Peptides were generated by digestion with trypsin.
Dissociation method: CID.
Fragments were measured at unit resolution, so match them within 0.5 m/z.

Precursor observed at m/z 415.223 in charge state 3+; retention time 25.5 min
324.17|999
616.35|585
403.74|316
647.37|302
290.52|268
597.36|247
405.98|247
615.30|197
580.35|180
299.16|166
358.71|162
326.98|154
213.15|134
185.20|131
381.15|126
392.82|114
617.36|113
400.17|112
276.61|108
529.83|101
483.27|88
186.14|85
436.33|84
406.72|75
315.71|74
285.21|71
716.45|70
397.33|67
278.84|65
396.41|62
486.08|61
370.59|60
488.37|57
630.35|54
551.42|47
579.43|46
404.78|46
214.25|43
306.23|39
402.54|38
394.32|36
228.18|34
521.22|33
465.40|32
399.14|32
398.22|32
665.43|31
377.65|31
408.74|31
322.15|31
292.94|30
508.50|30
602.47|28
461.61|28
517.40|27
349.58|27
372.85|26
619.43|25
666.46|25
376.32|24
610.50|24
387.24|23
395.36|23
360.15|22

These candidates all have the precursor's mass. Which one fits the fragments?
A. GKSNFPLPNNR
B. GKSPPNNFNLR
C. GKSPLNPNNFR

C, i.e. GKSPLNPNNFR.

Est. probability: 99%
Assignments: 322.15 [y2], 436.33 [y3], 647.37 [y5], 324.17 [y5++], 381.15 [y6++], 529.83 [y9++], 483.27 [b5], 597.36 [b6], 299.16 [b6++], 580.35 [b6-NH3]